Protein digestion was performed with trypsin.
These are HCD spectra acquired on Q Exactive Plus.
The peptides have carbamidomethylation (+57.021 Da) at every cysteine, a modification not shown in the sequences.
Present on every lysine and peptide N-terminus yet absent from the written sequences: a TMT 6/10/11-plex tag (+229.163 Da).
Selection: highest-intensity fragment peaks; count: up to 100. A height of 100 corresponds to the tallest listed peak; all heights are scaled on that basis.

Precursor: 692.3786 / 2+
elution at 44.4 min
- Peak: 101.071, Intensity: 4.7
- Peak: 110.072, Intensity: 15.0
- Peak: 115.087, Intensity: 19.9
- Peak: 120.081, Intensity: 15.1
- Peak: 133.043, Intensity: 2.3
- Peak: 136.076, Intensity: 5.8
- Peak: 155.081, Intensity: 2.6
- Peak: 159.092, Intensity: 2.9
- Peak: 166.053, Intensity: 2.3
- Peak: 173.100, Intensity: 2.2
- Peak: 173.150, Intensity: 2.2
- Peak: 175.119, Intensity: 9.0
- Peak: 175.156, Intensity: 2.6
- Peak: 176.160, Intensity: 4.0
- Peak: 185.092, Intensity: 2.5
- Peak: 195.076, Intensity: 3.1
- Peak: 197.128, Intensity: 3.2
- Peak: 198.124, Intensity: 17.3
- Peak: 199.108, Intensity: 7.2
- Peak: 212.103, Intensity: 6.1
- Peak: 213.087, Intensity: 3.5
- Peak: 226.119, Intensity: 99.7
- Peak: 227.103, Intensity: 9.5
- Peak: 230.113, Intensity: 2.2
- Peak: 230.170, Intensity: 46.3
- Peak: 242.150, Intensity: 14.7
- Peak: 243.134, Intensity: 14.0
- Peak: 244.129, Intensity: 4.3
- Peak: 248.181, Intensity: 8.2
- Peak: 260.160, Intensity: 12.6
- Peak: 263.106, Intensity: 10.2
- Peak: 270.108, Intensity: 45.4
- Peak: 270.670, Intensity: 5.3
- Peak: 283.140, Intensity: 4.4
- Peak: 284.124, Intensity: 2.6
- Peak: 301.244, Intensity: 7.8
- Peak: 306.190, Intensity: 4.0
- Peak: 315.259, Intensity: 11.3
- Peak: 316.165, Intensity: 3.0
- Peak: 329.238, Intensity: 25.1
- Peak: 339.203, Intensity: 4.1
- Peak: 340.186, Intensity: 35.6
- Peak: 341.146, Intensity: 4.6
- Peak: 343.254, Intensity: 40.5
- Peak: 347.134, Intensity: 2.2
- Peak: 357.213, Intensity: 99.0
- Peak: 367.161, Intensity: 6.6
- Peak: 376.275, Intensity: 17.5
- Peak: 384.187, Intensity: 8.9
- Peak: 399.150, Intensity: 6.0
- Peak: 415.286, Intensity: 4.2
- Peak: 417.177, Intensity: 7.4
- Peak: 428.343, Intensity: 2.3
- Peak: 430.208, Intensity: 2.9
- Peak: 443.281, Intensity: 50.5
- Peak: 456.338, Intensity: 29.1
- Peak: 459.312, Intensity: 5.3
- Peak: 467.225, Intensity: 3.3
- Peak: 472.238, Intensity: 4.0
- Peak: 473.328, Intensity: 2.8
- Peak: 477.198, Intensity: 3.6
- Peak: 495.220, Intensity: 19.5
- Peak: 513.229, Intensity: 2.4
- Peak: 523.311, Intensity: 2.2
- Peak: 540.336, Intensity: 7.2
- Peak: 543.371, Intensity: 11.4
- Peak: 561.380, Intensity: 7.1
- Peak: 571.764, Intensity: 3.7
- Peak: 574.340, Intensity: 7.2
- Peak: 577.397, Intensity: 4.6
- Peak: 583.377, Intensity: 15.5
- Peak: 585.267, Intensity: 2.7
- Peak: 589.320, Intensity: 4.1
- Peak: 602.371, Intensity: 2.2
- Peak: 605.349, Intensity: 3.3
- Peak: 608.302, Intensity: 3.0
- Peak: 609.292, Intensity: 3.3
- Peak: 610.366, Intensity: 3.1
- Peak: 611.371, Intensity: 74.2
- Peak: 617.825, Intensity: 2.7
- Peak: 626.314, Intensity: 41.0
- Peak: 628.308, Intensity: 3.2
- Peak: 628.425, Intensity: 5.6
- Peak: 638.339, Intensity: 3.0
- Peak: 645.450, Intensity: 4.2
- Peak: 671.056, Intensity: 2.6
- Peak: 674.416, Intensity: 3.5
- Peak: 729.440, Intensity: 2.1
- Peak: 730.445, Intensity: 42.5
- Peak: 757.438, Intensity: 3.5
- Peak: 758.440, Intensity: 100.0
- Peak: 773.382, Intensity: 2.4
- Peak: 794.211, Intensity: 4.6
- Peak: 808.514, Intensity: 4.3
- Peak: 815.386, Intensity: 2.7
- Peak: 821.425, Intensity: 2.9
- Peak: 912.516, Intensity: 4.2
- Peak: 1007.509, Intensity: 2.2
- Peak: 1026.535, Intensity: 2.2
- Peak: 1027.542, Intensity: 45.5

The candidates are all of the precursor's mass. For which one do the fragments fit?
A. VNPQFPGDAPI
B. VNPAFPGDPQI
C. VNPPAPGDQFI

It is B, VNPAFPGDPQI.

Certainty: 99%
Fragment annotation:
758.440: b5
226.119: int PQ
357.213: y3
611.371: b4
443.281: b2
230.170: intact tag
1027.542: b8
270.108: int PGD
730.445: a5
626.314: y6
340.186: y3-NH3
329.238: b1
495.220: int PGDPQ
198.124: int PQ-CO
583.377: a4
120.081: imm. F
242.150: y2-H2O
243.134: y2-NH3
260.160: y2
301.244: a1
417.177: int FPGD
540.336: b3
367.161: int PGDP
212.103: int NP
101.071: imm. Q
341.146: int DPQ
283.140: int NPA
415.286: a2
912.516: b7
339.203: y3-H2O
472.238: y4
213.087: int DP
609.292: y6-NH3
316.165: int PAF
608.302: y6-H2O
430.208: int NPAF
585.267: int PAFPGD
155.081: int PG
185.092: int DP-CO
773.382: y7
523.311: b3-NH3